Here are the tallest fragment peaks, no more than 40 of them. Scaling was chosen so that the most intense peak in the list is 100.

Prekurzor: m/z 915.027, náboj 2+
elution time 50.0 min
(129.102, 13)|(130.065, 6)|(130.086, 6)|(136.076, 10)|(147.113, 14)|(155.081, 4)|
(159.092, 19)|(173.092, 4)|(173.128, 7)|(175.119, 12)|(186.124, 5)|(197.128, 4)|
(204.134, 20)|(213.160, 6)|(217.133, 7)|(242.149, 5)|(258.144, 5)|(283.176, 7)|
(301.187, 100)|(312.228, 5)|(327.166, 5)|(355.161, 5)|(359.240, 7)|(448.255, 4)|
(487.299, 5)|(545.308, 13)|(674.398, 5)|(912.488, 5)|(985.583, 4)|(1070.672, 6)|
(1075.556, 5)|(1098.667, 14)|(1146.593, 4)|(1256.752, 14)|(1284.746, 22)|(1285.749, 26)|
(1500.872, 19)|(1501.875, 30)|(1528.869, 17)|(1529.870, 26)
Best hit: SIGLFRPITIWPFPGK, 0.99
Chemical formula: C91H137N21O19; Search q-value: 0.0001; Taxon: Coprothermobacter proteolyticus; Precursor neutral mass: 1828.039 Da; Residues whose order the peaks leave open: S1-G3, L4-R6, P7-T9
Peak labels: 147.113 (y1); 204.134 (y2); 301.187 (y3); 448.255 (y4); 545.308 (y5); 258.144 (b3); 674.398 (b6); 985.583 (b9); 1098.667 (b10); 1284.746 (b11); 1528.869 (b13); 129.102 (y1-H2O); 130.086 (y1-NH3); 186.124 (y2-H2O); 283.176 (y3-H2O); 173.128 (a2); 1070.672 (a10); 1256.752 (a11); 1500.872 (a13); 155.081 (internal PG); 159.092 (immonium W); 1285.749 (b11+i); 1501.875 (a13+i); 1529.870 (b13+i)

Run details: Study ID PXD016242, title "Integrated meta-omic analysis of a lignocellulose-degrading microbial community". Experimental condition: organism: SEM1b microbial consortium (Ruminiclostridium thermocellum, Coprothermobacter proteolyticus, Methanothermobacter thermautotrophicus and others); material: cells from culture; medium: spruce cellulose medium; time: 13 h. The digesting enzyme was trypsin. Peptides were fragmented with HCD and the spectra were recorded on Q Exactive.